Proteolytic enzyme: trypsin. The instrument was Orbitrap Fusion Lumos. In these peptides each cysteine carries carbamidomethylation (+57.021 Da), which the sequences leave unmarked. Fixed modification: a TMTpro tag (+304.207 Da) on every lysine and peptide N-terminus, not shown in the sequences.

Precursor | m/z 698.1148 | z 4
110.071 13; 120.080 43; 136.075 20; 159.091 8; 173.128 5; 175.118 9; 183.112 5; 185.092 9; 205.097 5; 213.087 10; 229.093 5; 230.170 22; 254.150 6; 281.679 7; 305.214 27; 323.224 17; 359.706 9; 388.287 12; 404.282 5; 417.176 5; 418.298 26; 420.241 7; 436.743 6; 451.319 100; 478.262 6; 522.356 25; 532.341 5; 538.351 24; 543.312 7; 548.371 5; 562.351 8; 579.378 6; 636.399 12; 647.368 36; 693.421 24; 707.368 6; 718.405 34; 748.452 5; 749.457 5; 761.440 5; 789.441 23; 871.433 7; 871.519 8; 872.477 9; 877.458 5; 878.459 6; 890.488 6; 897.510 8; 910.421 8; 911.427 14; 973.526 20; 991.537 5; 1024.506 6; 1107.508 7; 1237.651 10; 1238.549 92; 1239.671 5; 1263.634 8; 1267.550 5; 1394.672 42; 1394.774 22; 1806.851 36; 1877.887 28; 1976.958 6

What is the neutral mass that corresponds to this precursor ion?
First m/z − 1.00728, then × 4: 2788.430 Da.

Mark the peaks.
y1: 451.319
Imm-F: 120.080
b4: 647.368
b5: 718.405
tag ion: 305.214
b1: 418.298
y4: 693.421
b6: 789.441
b8-H2O: 973.526
y3: 636.399
b7-H2O: 872.477
y6: 897.510
y2-NH3: 562.351
y2-NH3++: 281.679
y2: 579.378
b7: 890.488
int. PDFG: 417.176
b8: 991.537
b3: 532.341

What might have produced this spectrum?
IGGDAATTVNNNTPDFGFGGQK (0.99)

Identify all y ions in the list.
y1, y2, y3, y4 and y6.